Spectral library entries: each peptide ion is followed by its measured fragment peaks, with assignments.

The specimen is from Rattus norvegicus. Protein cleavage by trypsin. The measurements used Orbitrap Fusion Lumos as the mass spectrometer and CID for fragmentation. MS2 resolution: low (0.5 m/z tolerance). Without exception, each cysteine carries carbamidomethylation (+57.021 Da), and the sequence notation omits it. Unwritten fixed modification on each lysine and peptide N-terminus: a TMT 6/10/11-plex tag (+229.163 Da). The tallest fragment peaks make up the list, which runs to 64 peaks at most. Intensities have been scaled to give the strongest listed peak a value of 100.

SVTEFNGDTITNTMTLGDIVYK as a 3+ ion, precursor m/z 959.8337
376.3 15 y1
534.5 10
539.3 55 y2
540.3 10 y2 isotope
591.0 10 b9 2+
592.1 7
638.4 43 y3
639.4 7 y3 isotope
715.2 6
724.1 6
751.5 9 y4
796.6 19 b13-H2O 2+
805.7 38 b13 2+
825.5 5
862.2 16 b14-H2O 2+
866.5 19 y5
881.8 7
903.7 22
907.6 7 b6
912.8 12
921.7 13 b15 2+
923.6 63 y6
924.6 16 y6 isotope
947.6 6
948.5 18 y15-H2O 2+
969.2 37 b16-H2O 2+
970.0 7
978.2 11 b16 2+
987.7 8
997.8 11
1006.4 9 b17 2+
1007.1 18
1036.7 8 y7
1046.6 8
1055.2 12 b18-H2O 2+
1056.0 6
1064.1 20 b18 2+
1066.2 6
1079.6 5 b8
1112.1 16
1113.3 6
1116.1 6
1117.0 30 y18 2+
1120.8 53 b19 2+
1121.6 8
1137.8 10 y8
1138.9 7 y8 isotope
1150.1 9
1151.0 9
1161.0 8 b20-H2O 2+
1161.7 15
1162.5 5
1170.4 100 b20 2+
1171.2 8
1199.3 11
1200.0 44
1242.9 6
1243.6 6
1252.0 38 b21 2+
1266.8 6
1293.7 24 b10
1294.7 14 b10 isotope
1314.5 6
1394.8 7 b11
Estimated confidence: confident, 99%

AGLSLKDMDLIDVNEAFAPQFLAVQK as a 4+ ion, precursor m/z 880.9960
373.2 3
376.3 12 y1
377.2 2 y1 isotope
486.3 7
487.4 6
504.4 25 y2
505.4 6 y2 isotope
557.3 9
580.6 19 y8 2+
581.5 2
585.5 3 y3-H2O
603.5 16 y3
604.4 6 y3 isotope
628.4 3
656.3 3
659.6 3
674.5 13 y4
675.5 6 y4 isotope
692.0 16
709.5 3
715.8 20
764.6 6
765.2 5
782.3 2
787.7 6
788.5 7
789.8 4
808.4 5
809.1 6
863.5 2
866.2 4 b12 2+
906.6 2
912.6 52
913.3 6
915.8 10 b13 2+
916.7 3
934.7 4 y6
944.2 4
950.4 38
972.8 4 b14 2+
974.0 52
974.6 5
1007.1 34
1007.8 6
1037.5 5
1069.5 3
1072.6 4 b16 2+
1073.3 14
1074.2 2
1146.5 28 b17 2+
1147.3 13
1159.8 13 y8
1160.7 11 y8 isotope
1161.7 3
1173.0 3
1182.0 100 b18 2+
1182.8 43
1183.8 2
1224.8 2
1225.8 3
1294.6 4
1415.7 2
1416.8 3
1417.7 3
Estimated confidence: confident, 99%

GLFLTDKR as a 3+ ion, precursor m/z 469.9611
175.2 2 y1
230.2 6
237.2 1
258.2 3
266.8 100 y2 2+
324.2 2
348.9 2
354.4 2
357.2 1
361.1 2
374.4 2
375.2 2
376.3 7
377.3 3
378.3 2
400.2 2 b2
405.5 2
416.2 2
424.1 3
424.9 5
427.4 2
436.9 1
441.4 2
442.3 2
444.1 2
446.1 1
447.1 4
448.4 3
452.0 3
453.9 2
455.0 5
455.9 9
458.1 2
459.0 1
460.9 10
461.7 1
463.3 3
464.0 10 p-H2O 3+
502.6 1
504.8 1
516.4 2
532.4 2
547.4 3 b3
548.3 1 b3 isotope
554.1 1
559.1 2
560.2 2
561.3 2
571.2 1
589.9 2
603.3 3
614.3 2
616.5 1
617.5 7 b7 2+
625.7 8
626.5 14
627.3 7
627.9 3
647.4 1
660.4 3 b4
781.5 2
875.7 2
876.5 32 b6
877.6 10 b6 isotope
Estimated confidence: confident, 98%

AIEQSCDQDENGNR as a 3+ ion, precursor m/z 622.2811
230.2 6
301.3 4 b1
315.4 16
329.3 8
336.2 4
346.2 7 y3
370.7 4
379.5 7
388.3 3
414.2 6 b2
416.8 3 y7 2+
450.6 6
458.2 4
460.2 9 y4
465.7 3
472.6 4
473.3 4
474.2 6 y8 2+
489.3 7
507.2 4
508.3 3
517.3 5 b7 2+
522.3 13
531.3 3
543.3 8 b3
545.5 5
554.3 8 y9 2+
558.3 100
572.2 8
581.4 8 b8 2+
589.2 17 y5
590.2 21
597.8 7 y10 2+
600.2 4
601.4 4
604.2 18
605.1 11
610.7 62
613.3 8
616.1 18
629.9 6
638.8 9 b9 2+
671.3 15 b4
672.4 3 b4 isotope
687.2 4 y6-NH3
694.4 4
703.3 7 b10 2+
704.3 12 y6
705.2 3 y6 isotope
751.6 3
758.4 10 b5
759.3 3 b5 isotope
760.4 4 b11 2+
788.6 3
832.3 4 y7
837.2 3
845.7 4
855.2 3
918.5 7 b6
919.4 4 b6 isotope
930.3 4 y8-NH3
947.4 7 y8
1033.4 3 b7
1235.5 4
Estimated confidence: confident, 99%

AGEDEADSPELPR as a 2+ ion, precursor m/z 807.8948
301.2 2 b1
385.2 7 y3
487.2 3 b3
602.3 24 b4
604.9 5
611.4 6 y5
653.6 3
668.2 3
676.4 2
680.3 3 y6-H2O
685.8 2
698.3 97 y6
699.1 6 y6 isotope
703.1 3
707.5 2
709.4 2
717.2 2
731.3 9 b5
742.5 2
753.6 2
754.5 3
757.9 3
758.9 5
763.5 3
765.5 3
767.4 3
769.2 4
771.4 3
774.4 3 a6
775.4 6
776.4 13
777.9 2
780.7 2
782.8 2
783.7 2
784.6 4
786.0 4
787.0 4
789.6 9
790.3 3
793.0 4
794.3 3
795.7 4
798.9 17 p-H2O 2+
884.5 5 y8
896.2 2
916.6 3
917.4 100 b7
918.2 4 b7 isotope
919.3 2
986.4 2 b8-H2O
995.4 2 y9-H2O
1004.4 7 b8
1013.4 19 y9
1071.4 3
1128.5 5 y10
1230.6 13 b10
1306.6 2
1314.6 4 y12
1343.7 6 b11
1456.7 2
1457.7 5
1458.7 3
1460.6 3
Estimated confidence: confident, 99%